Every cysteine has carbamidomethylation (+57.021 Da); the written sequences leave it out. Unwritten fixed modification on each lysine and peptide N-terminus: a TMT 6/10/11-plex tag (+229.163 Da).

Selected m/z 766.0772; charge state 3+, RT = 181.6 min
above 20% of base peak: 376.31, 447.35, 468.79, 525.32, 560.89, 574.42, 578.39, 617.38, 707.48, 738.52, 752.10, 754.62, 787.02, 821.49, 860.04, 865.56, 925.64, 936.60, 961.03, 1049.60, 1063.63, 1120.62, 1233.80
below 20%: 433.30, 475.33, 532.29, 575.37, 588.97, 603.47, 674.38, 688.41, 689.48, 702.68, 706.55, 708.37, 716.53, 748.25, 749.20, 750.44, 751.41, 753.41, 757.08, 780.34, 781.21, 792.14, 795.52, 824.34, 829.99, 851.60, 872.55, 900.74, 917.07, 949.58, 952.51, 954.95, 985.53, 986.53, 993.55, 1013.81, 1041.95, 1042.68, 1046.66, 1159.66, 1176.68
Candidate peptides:
1. ASCFAVALALNQNEMAK, 0.99
Mods: only the fixed ones
Error: -1.0 ppm
Share of listed intensity explained: 70%
Bond coverage: 12 of 16
Taxon: Homo sapiens
Observed mass: 2295.210 Da
Marked peaks: [(376.31, "y_1"), (447.35, "y_2"), (578.39, "y_3"), (707.48, "y_4"), (821.49, "y_5"), (949.58, "y_6"), (475.33, "y_6^2"), (1063.63, "y_7"), (532.29, "y_7^2"), (1176.68, "y_8"), (588.97, "y_8^2"), (716.53, "y_11^2"), (954.95, "y_15^2"), (865.56, "b_6"), (433.30, "b_6^2"), (936.60, "b_7"), (468.79, "b_7^2"), (1049.60, "b_8"), (525.32, "b_8^2"), (1120.62, "b_9"), (560.89, "b_9^2"), (1233.80, "b_10"), (617.38, "b_10^2"), (674.38, "b_11^2"), (738.52, "b_12^2"), (795.52, "b_13^2"), (860.04, "b_14^2"), (925.64, "b_15^2"), (961.03, "b_16^2"), (1046.66, "y_7-NH3"), (1159.66, "y_8-NH3"), (757.08, "y_12-H2O^2"), (708.37, "y_4 iso1")]

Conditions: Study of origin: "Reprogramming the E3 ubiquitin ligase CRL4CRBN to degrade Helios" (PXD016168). In terms of species, the sample is from Homo sapiens. Digest: trypsin. Note that the data were acquired on Orbitrap Fusion Lumos with CID fragmentation. Fragments were measured at unit resolution, so match them within 0.5 m/z.